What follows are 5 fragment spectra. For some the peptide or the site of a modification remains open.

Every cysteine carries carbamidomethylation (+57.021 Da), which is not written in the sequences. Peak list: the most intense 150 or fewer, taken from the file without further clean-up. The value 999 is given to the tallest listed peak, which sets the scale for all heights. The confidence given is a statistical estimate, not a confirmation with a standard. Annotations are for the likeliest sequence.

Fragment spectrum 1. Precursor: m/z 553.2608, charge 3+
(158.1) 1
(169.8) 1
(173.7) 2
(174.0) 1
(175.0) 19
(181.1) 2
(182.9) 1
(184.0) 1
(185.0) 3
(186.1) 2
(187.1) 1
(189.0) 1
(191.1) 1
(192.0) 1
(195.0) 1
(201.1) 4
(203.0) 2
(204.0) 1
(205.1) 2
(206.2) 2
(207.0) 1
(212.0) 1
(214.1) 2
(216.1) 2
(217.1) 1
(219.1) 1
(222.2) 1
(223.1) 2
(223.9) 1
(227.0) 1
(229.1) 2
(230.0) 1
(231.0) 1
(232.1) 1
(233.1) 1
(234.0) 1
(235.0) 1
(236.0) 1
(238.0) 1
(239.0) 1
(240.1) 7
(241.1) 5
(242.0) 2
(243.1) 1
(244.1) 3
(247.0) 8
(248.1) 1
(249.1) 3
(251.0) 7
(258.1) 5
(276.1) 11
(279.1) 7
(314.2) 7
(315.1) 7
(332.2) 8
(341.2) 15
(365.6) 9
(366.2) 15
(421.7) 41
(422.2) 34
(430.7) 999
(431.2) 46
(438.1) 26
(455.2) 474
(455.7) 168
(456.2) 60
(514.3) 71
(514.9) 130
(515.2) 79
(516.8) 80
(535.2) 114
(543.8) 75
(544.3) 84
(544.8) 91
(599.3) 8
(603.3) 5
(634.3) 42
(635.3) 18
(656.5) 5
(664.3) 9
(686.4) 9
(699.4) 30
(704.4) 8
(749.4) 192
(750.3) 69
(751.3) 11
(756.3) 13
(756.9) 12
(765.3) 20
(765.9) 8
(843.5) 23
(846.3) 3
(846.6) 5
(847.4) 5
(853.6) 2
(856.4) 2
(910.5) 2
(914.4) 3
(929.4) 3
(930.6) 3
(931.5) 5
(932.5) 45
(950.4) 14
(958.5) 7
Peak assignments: 455.2: y7²⁺, 514.9: y13³⁺, 634.3: b6, 749.4: b7, 535.2: b9²⁺, 635.3: b6+i, 750.3: b7+i
What it could be:
- DGARHPDYREEQGK (moderate, 65%)

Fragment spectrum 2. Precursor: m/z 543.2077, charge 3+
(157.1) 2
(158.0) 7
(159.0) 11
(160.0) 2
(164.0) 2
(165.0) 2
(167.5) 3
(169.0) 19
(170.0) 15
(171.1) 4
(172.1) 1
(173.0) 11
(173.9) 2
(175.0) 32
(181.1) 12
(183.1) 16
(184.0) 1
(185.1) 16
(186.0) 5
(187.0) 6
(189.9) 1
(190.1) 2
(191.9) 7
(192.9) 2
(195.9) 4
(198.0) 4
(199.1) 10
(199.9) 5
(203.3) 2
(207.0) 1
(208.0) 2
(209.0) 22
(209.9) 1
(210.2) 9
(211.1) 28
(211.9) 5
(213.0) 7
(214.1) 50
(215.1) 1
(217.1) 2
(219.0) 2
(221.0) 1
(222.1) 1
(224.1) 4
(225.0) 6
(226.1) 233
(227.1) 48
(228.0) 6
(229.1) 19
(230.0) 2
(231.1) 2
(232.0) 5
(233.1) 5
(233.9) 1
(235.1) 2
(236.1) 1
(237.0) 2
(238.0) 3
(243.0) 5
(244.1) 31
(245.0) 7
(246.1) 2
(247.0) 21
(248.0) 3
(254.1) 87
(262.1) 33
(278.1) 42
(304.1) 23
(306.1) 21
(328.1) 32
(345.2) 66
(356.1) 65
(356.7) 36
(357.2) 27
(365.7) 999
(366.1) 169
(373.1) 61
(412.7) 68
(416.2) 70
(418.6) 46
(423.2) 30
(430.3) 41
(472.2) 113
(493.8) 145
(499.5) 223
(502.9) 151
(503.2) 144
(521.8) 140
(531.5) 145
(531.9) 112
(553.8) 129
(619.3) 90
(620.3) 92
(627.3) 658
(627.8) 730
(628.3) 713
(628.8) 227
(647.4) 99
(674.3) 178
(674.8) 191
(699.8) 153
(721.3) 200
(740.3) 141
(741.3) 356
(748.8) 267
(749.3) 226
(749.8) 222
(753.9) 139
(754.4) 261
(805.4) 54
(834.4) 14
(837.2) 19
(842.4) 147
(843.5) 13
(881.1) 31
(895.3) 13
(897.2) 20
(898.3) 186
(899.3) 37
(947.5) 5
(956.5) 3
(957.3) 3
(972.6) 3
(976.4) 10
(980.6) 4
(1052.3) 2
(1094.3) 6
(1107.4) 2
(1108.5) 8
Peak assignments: -
What it could be: not identified

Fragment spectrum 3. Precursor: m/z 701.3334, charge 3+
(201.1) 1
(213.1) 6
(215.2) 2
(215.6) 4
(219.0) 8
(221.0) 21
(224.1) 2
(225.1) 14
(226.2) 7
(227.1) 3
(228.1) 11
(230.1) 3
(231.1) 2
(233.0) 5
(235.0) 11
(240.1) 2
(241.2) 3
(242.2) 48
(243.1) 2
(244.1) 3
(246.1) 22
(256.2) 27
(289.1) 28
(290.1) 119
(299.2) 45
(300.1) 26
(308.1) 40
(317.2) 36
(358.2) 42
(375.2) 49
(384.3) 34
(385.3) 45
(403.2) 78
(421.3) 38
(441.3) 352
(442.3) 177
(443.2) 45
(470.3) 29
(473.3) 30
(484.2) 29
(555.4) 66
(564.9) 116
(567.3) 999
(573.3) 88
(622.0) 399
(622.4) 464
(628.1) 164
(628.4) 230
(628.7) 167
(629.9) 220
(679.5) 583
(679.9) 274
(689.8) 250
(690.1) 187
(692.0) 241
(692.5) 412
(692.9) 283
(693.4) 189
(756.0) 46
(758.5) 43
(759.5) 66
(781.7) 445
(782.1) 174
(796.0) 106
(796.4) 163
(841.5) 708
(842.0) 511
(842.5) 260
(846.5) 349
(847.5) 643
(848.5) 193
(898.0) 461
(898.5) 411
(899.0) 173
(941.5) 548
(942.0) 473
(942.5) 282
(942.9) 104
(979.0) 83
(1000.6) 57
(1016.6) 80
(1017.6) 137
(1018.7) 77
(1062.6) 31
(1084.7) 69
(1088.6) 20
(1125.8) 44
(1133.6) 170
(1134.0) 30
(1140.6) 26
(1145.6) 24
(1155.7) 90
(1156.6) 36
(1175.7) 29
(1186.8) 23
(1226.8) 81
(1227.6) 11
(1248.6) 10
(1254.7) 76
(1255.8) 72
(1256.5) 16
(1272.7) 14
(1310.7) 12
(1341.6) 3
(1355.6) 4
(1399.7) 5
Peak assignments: -
What it could be: no reliable match

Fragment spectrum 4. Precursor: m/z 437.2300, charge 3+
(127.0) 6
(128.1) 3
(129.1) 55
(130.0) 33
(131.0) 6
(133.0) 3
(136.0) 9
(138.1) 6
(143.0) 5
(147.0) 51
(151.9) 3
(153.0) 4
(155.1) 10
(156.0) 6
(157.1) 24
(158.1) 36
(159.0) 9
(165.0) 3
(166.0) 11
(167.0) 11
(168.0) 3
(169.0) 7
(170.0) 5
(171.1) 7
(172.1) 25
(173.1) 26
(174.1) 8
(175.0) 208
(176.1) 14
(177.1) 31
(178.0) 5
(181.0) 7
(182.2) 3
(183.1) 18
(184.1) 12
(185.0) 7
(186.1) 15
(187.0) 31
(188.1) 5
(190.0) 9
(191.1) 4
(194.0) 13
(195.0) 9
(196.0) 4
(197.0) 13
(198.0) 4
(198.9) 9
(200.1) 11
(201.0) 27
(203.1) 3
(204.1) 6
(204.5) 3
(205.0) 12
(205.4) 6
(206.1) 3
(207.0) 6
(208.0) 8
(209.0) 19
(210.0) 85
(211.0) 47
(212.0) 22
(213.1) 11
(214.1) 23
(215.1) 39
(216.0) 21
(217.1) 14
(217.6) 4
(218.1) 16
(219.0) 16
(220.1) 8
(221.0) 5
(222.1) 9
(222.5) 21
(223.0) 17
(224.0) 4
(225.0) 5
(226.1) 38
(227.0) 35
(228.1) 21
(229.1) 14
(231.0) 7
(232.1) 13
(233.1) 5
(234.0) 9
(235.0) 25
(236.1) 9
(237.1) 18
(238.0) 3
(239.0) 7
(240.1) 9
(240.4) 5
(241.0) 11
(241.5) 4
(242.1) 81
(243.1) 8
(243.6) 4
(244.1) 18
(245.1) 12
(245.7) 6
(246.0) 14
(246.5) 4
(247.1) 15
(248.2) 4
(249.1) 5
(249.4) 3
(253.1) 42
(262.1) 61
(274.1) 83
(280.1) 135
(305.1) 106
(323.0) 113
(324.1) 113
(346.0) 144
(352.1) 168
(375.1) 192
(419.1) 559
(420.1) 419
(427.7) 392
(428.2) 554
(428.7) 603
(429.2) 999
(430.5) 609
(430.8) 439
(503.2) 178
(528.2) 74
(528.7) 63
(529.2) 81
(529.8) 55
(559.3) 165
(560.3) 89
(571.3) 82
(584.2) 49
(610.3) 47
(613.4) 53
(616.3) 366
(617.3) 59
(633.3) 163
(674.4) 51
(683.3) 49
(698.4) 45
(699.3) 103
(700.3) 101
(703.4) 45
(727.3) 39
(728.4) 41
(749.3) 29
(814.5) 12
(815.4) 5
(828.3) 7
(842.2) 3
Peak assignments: -
What it could be: unassigned

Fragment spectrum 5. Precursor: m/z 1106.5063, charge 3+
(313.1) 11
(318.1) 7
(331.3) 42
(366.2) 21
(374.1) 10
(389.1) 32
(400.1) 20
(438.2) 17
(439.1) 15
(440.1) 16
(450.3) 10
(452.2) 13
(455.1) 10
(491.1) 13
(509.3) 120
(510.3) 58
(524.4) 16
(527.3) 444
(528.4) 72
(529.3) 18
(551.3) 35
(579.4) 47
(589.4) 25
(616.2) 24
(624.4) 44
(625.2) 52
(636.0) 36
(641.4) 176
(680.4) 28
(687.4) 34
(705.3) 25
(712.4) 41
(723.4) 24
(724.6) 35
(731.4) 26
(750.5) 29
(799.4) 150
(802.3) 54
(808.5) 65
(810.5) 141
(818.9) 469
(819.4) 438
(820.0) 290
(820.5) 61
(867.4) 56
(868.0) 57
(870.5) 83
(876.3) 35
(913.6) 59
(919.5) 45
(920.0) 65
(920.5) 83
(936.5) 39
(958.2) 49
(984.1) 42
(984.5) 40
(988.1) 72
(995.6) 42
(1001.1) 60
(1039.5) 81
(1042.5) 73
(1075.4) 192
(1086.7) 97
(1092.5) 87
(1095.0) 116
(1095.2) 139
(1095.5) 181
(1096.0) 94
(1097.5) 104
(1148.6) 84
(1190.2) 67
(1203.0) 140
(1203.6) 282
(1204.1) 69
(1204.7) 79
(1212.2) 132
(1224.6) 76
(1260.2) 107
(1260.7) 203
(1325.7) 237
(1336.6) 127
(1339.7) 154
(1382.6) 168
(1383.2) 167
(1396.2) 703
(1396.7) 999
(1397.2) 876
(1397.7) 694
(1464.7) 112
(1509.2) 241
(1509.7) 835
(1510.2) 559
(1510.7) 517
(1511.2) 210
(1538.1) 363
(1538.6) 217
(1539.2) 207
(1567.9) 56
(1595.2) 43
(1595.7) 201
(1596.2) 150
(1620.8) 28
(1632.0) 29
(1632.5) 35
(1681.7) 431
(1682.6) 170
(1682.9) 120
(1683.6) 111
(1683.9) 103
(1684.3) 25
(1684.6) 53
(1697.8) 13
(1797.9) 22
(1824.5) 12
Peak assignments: 527.3: y5, 641.4: y6, 712.4: y7, 799.4: y8, 913.6: y9, 1042.5: y10, 818.9: y14²⁺, 984.1: y18²⁺, 579.4: b5, 723.4: b7, 1095.5: b11, 1681.7: b17, 919.5: b18²⁺, 1001.1: b19²⁺, 1203.0: b22²⁺, 1260.2: b23²⁺, 1396.2: b26²⁺, 1509.2: b28²⁺, 1538.1: b29²⁺, 509.3: y5-H2O, 867.4: y15-H2O²⁺, 551.3: a5, 936.5: a10, 528.4: y5+i, 1682.6: b17+i
What it could be:
- AYRGMGSLGAMQQGSADRYFQENSANPEGPK (very strong, 99%)
Modifications: none | Molecular formula: C139H213N43O48S2 | Mass error: -0.6 ppm | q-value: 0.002

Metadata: Biological source: Acidithiobacillus caldus. Part of a biomining project studying planktonic and mineral-attached (biofilm) cells of acidophilic bacteria during chalcopyrite bioleaching, alone or in combinations and inoculation orders. This dataset holds proteomes of planktonic Acidithiobacillus caldus cells. The digestion used trypsin. Spectrometer: LTQ Orbitrap Elite. Fragment m/z values are accurate only to about 0.5.